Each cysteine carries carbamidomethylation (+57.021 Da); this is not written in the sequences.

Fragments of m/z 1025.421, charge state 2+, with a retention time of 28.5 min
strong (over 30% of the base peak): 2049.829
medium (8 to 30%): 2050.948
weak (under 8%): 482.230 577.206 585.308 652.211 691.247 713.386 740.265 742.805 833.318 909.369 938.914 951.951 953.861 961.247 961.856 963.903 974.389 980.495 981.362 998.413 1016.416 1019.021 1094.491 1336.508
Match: YM(+15.99)EHYYCFHGHQFSK (60%)
Peak annotations:
2049.829 p
577.206 b4
740.265 b5
1016.416 p-18^2

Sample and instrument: The proteins were cleaved with trypsin. Instrument | timsTOF Pro.